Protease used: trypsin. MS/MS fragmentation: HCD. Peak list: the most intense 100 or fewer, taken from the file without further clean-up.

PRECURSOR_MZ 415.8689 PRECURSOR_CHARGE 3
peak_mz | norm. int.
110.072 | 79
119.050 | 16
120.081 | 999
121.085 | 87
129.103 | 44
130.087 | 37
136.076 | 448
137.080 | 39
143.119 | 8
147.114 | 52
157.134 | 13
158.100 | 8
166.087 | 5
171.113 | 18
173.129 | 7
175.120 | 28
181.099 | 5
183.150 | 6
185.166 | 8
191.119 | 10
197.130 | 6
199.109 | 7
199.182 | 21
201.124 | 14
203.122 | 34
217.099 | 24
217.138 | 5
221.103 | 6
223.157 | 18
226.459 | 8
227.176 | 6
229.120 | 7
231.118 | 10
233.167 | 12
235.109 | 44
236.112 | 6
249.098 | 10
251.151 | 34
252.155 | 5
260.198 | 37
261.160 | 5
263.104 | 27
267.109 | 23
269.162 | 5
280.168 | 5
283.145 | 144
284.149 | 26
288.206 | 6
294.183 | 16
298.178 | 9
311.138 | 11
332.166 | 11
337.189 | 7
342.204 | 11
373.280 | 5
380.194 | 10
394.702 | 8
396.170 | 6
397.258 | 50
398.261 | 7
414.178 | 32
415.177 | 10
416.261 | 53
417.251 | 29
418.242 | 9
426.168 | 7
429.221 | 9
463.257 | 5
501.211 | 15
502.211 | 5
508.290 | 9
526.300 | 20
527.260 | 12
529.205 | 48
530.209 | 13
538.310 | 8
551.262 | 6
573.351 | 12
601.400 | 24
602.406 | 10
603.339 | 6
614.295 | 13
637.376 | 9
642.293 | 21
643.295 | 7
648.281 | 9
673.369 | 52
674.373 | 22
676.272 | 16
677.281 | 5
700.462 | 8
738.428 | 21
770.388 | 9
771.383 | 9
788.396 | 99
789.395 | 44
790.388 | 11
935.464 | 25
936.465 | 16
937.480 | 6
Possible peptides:
- FYFDFEHLK (0.99)
Molecular formula: C63H80N12O15; Calculated mass: 1244.5866 Da; Mass error: -1.4 ppm; Matched intensity: 79%; Bonds covered: 7 of 8; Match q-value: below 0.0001; Residues whose order the peaks leave open: F1-Y2
Fragment assignments: [(120.081, "immonium F"), (136.076, "immonium Y"), (283.145, "a2"), (788.396, "y6"), (121.085, "immonium F isotope"), (110.072, "immonium H"), (147.114, "y1"), (673.369, "y5"), (397.258, "y3"), (529.205, "int DFEH"), (129.103, "y1-H2O"), (235.109, "int FD-CO"), (789.395, "y6 isotope"), (137.080, "immonium Y isotope"), (260.198, "y2"), (130.087, "y1-NH3"), (251.151, "int HL"), (414.178, "int FEH"), (263.104, "int FD"), (284.149, "a2 isotope"), (935.464, "y7"), (267.109, "int EH"), (674.373, "y5 isotope"), (526.300, "y4"), (223.157, "int HL-CO"), (936.465, "y7 isotope"), (530.209, "int DFEH isotope"), (527.260, "int FEHL"), (311.138, "b2"), (380.194, "int EHL"), (249.098, "int EH-H2O"), (415.177, "int FEH isotope"), (508.290, "y4-H2O"), (770.388, "y6-H2O"), (394.702, "y6++"), (426.168, "int YFD"), (337.189, "y5++"), (398.261, "y3 isotope"), (236.112, "int FD-CO isotope"), (396.170, "int FEH-H2O"), (252.155, "int HL isotope")]